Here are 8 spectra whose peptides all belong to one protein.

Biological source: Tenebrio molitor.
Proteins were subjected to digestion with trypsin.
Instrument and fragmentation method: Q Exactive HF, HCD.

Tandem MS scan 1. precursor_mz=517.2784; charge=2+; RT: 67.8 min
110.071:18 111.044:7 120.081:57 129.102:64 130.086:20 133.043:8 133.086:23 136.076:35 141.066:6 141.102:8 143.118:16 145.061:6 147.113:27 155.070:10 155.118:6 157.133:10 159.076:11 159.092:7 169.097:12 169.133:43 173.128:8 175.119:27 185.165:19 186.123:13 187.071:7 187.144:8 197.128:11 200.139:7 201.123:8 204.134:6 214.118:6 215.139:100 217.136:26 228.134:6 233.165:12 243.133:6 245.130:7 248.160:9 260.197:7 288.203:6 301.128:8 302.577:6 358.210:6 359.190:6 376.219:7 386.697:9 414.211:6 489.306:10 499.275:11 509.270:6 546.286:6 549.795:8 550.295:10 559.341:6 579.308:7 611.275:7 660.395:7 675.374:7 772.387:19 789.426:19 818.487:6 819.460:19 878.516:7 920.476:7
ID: LMNWIQTK
Probability: 0.99
Lower-ranked matches: -
What each peak is:
129.102: y1-H2O+
130.086: y1-NH3+
147.113: y1+
159.092: immonium W
217.136: a2+
245.130: b2+
248.160: y2+
358.210: y3-H2O+
359.190: y3-NH3+
376.219: y3+
386.697: y6-NH3++
414.211: int(NWI)
489.306: y4+
675.374: y5+
772.387: y6-NH3+
789.426: y6+
920.476: y7+

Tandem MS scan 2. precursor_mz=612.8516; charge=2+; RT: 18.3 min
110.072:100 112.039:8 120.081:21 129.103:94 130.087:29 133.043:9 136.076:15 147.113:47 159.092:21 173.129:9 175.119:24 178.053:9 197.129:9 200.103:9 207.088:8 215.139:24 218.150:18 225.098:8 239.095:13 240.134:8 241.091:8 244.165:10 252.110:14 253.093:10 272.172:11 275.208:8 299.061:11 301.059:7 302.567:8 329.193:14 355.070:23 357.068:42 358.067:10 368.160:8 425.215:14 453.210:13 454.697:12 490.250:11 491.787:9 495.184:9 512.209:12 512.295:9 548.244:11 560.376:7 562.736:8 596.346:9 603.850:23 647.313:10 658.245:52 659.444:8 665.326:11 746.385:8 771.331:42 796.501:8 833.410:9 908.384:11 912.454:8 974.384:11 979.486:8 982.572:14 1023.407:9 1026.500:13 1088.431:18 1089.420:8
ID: EIGEHVVSVKK
Probability: 0.99
Lower-ranked matches: -
What each peak is:
110.072: immonium H
129.103: y1-H2O+
130.087: y1-NH3+
147.113: y1+
215.139: a2+
275.208: y2+
491.787: y9++
548.244: b5-H2O+
560.376: y5+
603.850: precursor-H2O++
647.313: b6-H2O+
659.444: y6+
665.326: b6+
746.385: b7-H2O+
796.501: y7+
833.410: b8-H2O+
982.572: y9+
Likely also present: VTDHIYC[+57.0215]C[+57.0215]R [z=2] - y1+ 175.119, b4+ 453.210, y3+ 495.184, y4+ 658.245, y5+ 771.331, y6+ 908.384, y7+ 1023.407

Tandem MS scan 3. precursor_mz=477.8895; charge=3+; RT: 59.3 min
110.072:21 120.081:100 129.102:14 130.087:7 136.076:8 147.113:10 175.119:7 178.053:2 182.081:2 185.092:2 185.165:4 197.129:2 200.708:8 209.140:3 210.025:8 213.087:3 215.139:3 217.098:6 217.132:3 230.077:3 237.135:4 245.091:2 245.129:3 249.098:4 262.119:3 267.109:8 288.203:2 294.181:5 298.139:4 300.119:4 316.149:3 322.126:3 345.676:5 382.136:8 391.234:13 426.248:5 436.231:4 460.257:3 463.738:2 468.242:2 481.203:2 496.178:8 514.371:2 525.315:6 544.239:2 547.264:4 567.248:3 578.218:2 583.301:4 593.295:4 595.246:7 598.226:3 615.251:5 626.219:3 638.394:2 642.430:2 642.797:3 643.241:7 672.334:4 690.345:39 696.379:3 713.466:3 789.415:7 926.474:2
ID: FNDEHVPDSPFK
Probability: 0.99
Lower-ranked matches: -
What each peak is:
110.072: immonium H
120.081: immonium F
129.102: y1-H2O+
130.087: y1-NH3+
147.113: y1+
185.092: int(SP)
197.129: int(VP)
209.140: int(HV-CO)
213.087: int(PD)
217.132: int(PF-CO)
230.077: int(ND)
237.135: int(HV)
245.091: b2-NH3+
245.129: int(PF)
249.098: int(EH-H2O)
262.119: b2+
267.109: int(EH)
294.181: y2+
300.119: int(PDS)
322.126: b5++
345.676: y6++
382.136: int(DEH)
391.234: y3+
460.257: y4-H2O+
463.738: y8++
481.203: int(DEHV)
496.178: int(NDEH)
544.239: int(PDSPF)
593.295: y5+
615.251: a5+
626.219: b5-NH3+
642.797: y11++
643.241: b5+
672.334: y6-H2O+
690.345: y6+
789.415: y7+
926.474: y8+

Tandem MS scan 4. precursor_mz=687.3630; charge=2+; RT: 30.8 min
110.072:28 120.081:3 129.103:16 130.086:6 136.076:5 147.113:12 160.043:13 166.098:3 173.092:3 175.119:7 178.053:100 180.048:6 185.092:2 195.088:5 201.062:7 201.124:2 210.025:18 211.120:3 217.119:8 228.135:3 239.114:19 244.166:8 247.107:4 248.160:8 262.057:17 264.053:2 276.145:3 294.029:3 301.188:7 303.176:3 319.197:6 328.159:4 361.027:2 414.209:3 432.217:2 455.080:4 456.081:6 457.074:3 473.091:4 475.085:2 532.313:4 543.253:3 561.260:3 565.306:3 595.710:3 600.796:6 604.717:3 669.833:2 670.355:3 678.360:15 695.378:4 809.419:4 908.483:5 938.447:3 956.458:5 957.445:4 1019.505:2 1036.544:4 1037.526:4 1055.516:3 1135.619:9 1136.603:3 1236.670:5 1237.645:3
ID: HTVQVNYGGVATK
Probability: 0.99
Lower-ranked matches: -
What each peak is:
110.072: immonium H
129.103: y1-H2O+
130.086: y1-NH3+
136.076: immonium Y
147.113: y1+
211.120: a2+
228.135: int(GVA)
239.114: b2+
248.160: y2+
301.188: y3-H2O+
319.197: y3+
532.313: y6+
565.306: b5+
678.360: precursor-H2O++
695.378: y7+
809.419: y8+
908.483: y9+
938.447: b9-H2O+
956.458: b9+
1019.505: y10-NH3+
1036.544: y10+
1037.526: b10-H2O+
1055.516: b10+
1135.619: y11+
1236.670: y12+

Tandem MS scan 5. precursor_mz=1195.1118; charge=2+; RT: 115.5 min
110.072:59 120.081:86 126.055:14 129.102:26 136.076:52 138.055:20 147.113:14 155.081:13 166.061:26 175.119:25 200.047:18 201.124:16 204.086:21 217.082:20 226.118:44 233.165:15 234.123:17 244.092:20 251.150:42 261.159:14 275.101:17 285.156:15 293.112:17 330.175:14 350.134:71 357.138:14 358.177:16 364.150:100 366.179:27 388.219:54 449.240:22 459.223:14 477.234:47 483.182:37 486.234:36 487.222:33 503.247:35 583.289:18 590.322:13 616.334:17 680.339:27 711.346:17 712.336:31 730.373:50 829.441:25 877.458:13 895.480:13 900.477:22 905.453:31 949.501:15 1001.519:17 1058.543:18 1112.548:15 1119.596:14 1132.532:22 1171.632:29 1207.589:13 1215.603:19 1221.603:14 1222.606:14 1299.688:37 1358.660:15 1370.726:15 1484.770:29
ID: TDFIIDTVNAGAGTLAVNIDGPSK
Probability: 0.99
Lower-ranked matches: -
What each peak is:
120.081: immonium F
129.102: y1-H2O+
147.113: y1+
217.082: b2+
285.156: int(VNA)
357.138: int(DGPS)
364.150: b3+
388.219: y4+
449.240: a4+
459.223: b4-H2O+
477.234: b4+
503.247: y5+
590.322: b5+
616.334: y6+
730.373: y7+
829.441: y8+
900.477: y9+
905.453: b8+
1171.632: y12+
1299.688: y14+
1358.660: b14-H2O+
1370.726: y15+
1484.770: y16+

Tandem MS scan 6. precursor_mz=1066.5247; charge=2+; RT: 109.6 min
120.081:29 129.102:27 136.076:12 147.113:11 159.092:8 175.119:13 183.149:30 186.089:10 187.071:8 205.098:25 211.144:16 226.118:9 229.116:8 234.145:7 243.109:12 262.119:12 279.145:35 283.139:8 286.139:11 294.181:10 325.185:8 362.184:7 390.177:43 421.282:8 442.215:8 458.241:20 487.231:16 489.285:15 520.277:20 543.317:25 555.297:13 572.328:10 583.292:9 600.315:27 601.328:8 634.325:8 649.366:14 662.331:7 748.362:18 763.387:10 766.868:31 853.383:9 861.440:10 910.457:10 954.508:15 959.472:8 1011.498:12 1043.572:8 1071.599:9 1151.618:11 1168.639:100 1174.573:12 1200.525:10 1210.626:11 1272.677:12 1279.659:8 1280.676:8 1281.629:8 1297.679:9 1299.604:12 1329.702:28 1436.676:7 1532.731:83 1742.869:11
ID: FGGQPIPGGFYTFTAEEVSK
Probability: 0.99
Lower-ranked matches: -
What each peak is:
120.081: immonium F
129.102: y1-H2O+
136.076: immonium Y
147.113: y1+
205.098: b2+
234.145: y2+
243.109: int(GGQ)
262.119: b3+
283.139: int(GQP)
362.184: a4+
390.177: b4+
487.231: b5+
583.292: b6-NH3+
600.315: b6+
662.331: y6+
763.387: y7+
766.868: y14++
910.457: y8+
1011.498: y9+
1174.573: y10+
1532.731: y14+
1742.869: y16+

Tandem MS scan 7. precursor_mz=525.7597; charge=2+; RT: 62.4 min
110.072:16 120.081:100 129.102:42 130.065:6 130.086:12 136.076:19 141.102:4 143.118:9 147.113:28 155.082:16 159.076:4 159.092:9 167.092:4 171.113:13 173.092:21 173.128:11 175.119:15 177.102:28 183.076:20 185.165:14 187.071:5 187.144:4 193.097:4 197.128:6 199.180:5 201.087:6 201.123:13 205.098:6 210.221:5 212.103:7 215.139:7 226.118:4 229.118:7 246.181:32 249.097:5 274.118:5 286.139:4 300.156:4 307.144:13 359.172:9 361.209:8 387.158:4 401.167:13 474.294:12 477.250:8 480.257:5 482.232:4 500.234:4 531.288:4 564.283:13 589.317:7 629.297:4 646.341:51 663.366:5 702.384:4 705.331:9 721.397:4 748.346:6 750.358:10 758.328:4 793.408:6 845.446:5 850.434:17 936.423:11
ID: EAGFGDLDVK
Probability: 0.99
Lower-ranked matches: -
What each peak is:
120.081: immonium F
129.102: y1-H2O+
130.086: y1-NH3+
147.113: y1+
173.092: a2+
177.102: int(GF-CO)
183.076: b2-H2O+
201.087: b2+
201.123: int(DL-CO)
205.098: int(GF)
229.118: int(DL)
246.181: y2+
286.139: int(GDL)
361.209: y3+
401.167: int(GDLD)
474.294: y4+
589.317: y5+
646.341: y6+
793.408: y7+
850.434: y8+

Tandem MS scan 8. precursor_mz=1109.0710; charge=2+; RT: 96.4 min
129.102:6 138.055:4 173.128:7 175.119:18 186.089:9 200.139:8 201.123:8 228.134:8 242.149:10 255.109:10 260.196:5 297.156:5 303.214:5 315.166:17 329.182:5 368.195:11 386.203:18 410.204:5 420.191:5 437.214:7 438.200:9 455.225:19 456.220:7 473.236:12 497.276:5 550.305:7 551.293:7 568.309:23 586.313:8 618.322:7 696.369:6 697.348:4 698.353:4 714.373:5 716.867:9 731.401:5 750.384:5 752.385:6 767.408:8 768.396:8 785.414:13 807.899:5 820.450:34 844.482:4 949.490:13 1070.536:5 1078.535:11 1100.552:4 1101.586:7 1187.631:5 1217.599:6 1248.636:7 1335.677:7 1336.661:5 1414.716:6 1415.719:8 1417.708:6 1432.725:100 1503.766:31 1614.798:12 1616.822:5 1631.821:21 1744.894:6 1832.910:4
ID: SLNASIQAPSGLEEPC[+57.0215]FLKR
Probability: 0.99
Lower-ranked matches: -
What each peak is:
173.128: a2+
175.119: y1+
186.089: int(NA)
200.139: int(LN-CO)
201.123: b2+
228.134: int(LN)
242.149: int(IQ)
297.156: b3-H2O+
303.214: y2+
315.166: b3+
329.182: int(SIQ)
368.195: b4-H2O+
386.203: b4+
455.225: b5-H2O+
473.236: b5+
568.309: b6-H2O+
696.369: b7-H2O+
697.348: b7-NH3+
714.373: b7+
716.867: y12++
752.385: y13++
767.408: b8-H2O+
768.396: b8-NH3+
785.414: b8+
807.899: y14-NH3++
820.450: y6+
949.490: y7+
1078.535: y8+
1100.552: precursor-NH3++
1248.636: y10+
1335.677: y11+
1414.716: y12-H2O+
1415.719: y12-H2O+ M+1
1432.725: y12+
1503.766: y13+
1614.798: y14-NH3+
1631.821: y14+
1744.894: y15+

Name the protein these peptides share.
Calponin-homology (CH) domain-containing protein (GEV33_006062, A0A8J6HDC3).